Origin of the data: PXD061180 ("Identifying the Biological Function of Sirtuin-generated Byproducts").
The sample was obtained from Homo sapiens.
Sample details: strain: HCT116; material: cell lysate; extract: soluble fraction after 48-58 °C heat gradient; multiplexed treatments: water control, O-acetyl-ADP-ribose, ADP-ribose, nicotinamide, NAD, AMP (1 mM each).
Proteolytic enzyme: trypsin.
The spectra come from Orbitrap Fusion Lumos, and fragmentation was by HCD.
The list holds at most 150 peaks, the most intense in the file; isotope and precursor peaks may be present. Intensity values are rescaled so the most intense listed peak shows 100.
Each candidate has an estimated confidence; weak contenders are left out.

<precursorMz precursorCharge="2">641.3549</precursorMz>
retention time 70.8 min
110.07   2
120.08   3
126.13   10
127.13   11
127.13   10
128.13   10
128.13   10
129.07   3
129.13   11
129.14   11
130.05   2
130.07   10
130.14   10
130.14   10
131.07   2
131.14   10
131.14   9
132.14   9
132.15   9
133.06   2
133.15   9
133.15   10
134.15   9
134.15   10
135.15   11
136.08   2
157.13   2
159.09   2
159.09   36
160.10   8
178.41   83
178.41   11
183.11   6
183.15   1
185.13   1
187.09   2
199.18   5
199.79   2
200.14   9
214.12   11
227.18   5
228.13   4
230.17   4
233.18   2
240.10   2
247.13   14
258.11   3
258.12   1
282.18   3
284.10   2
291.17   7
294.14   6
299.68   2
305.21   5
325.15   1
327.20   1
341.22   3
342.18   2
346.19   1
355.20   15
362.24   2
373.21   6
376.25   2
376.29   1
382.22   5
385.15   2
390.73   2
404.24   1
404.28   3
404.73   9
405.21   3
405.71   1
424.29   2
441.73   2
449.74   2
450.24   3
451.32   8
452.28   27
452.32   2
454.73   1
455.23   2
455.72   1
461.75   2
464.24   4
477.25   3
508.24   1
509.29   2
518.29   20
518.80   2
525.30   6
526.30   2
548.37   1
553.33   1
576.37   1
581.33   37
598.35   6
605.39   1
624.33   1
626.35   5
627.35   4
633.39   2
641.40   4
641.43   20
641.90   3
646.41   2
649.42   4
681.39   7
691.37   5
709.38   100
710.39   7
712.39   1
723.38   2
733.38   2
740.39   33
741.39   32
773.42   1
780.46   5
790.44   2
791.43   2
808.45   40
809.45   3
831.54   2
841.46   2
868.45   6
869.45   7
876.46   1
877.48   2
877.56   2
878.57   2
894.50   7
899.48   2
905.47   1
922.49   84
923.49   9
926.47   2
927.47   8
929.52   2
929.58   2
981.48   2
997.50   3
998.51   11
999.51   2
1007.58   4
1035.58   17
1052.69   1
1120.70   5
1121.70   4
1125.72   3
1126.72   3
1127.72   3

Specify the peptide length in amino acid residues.
Its length is 8 residues.

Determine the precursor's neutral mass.
Neutral mass = 2 × (m/z − 1.00728) = 1280.695 Da.

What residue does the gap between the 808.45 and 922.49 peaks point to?
The residue mass of asparagine (N) is 114.04, which matches the gap of 114.04.

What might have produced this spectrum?
(+304.21)-FEQVNLLD
Conf.: secure, 99%

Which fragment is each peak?
Imm-F (120.08) | reporter ion (126.13) | reporter ion (127.13) | reporter ion (127.13) | reporter ion (128.13) | reporter ion (128.13) | reporter ion (129.13) | reporter ion (129.14) | reporter ion (130.14) | reporter ion (130.14) | reporter ion (131.14) | reporter ion (131.14) | reporter ion (132.14) | reporter ion (132.15) | reporter ion (133.15) | reporter ion (133.15) | reporter ion (134.15) | reporter ion (134.15) | reporter ion (135.15) | int. LL-CO (199.18) | int. QV-CO (200.14) | int. VN (214.12) | int. LL (227.18) | int. QV (228.13) | int. EQ-H2O (240.10) | y2 (247.13) | int. EQ (258.11) | whole tag (305.21) | int. VNL (327.20) | int. NLL (341.22) | int. QVN (342.18) | a1 (424.29) | b1 (452.28) | a2 (553.33) | b2 (581.33) | a3 (681.39) | b3-H2O (691.37) | b3 (709.38) | b3 13C (710.39) | a4 (780.46) | b4-H2O (790.44) | b4-NH3 (791.43) | b4 (808.45) | b4 13C (809.45) | a5 (894.50) | b5-NH3 (905.47) | b5 (922.49) | b5 13C (923.49) | a6 (1007.58) | b6 (1035.58)